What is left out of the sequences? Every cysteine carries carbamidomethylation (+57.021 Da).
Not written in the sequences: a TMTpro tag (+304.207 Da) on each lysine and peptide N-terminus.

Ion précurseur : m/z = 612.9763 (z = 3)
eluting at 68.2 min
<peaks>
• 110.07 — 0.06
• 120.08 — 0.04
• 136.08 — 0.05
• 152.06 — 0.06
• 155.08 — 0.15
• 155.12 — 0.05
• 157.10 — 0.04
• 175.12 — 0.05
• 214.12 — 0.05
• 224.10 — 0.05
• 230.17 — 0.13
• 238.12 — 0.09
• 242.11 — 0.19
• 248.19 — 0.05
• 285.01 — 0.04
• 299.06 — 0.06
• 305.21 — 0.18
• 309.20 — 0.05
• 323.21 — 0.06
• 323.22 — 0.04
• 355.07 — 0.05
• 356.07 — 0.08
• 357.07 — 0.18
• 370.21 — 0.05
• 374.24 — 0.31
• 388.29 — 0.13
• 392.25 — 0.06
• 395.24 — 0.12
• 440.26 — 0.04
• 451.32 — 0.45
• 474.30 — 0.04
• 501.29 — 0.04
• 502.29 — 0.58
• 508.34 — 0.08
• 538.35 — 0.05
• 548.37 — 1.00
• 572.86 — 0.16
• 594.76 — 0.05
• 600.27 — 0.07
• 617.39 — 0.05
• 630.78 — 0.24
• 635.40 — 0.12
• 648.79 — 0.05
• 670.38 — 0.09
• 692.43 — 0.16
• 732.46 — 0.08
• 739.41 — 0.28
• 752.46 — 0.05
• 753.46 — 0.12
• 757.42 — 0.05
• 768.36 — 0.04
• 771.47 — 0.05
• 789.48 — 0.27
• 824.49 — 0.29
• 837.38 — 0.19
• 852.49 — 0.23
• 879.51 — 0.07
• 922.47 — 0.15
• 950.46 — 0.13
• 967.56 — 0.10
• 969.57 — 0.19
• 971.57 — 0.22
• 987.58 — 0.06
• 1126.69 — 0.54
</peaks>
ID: S(ph)QPAS(ph)IPGSPK, 0.99
PTMs: phosphorylation on S1 and phosphorylation on S5
Explained intensity: 45%
Backbone bonds with an ion: 7 of 10
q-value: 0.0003
Source protein: Pleckstrin homology-like domain family B member 1 (Phldb1, Q6PDH0)
Position in protein: 374-384
Protein's organism: Mus musculus
Measured neutral mass: 1835.907 Da
Residues the ladder does not order: S1-Q2, P3-A4, S5-I6
What each peak is: 451.32: y1+ | 548.37: y2+ | 635.40: y3+ | 692.43: y4+ | 789.48: y5+ | 395.24: y5++ | 600.27: b2+ | 768.36: b4+ | 617.39: y3-H2O+ | 309.20: y3-H2O++ | 771.47: y5-H2O+ | 502.29: b2-H3PO4+ | 670.38: b4-H3PO4+ | 837.38: b5-H3PO4+ | 950.46: b6-H3PO4+ | 155.08: PG internal | 224.10: PGS-H2O internal | 242.11: PGS internal | 305.21: intact tag

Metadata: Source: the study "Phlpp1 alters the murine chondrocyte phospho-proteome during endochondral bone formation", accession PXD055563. The sample was obtained from Mus musculus. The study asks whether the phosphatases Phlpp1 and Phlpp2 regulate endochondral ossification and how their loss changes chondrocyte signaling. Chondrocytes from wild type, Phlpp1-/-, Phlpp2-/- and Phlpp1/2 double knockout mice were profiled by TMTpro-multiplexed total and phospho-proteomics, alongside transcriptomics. Experimental condition: material: chondrocytes; extract: phosphopeptide enriched (Fe-NTA); fraction: 03. The protease here was trypsin. The peptides were measured on Orbitrap Fusion Lumos.